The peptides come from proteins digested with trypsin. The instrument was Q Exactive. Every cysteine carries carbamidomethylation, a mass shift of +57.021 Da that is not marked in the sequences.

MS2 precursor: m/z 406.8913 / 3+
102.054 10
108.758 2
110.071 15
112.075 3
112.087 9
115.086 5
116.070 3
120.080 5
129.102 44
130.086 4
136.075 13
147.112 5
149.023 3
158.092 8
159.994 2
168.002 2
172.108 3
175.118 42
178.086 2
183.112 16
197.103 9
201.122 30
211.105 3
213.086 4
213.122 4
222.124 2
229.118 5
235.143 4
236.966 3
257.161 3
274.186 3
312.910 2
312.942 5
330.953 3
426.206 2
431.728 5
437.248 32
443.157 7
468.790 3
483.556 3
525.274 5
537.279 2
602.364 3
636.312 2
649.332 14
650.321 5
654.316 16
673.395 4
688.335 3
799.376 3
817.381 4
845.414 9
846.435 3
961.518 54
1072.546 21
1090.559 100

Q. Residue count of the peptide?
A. Peptide length = 10 residues.

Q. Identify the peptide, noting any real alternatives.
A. KEVGRPDYVR [near certain]

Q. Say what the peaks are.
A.
175.118,y1
274.186,y2
437.248,y3
649.332,y5
431.728,y7^2
961.518,y8
1090.559,y9
158.092,y1-NH3
257.161,y2-NH3
1072.546,y9-H2O
201.122,int. EV-CO
211.105,int. EV-H2O
213.086,int. PD
229.118,int. EV
426.206,int. GRPD
102.054,imm(E)
112.087,imm(R-NH3)
136.075,imm(Y)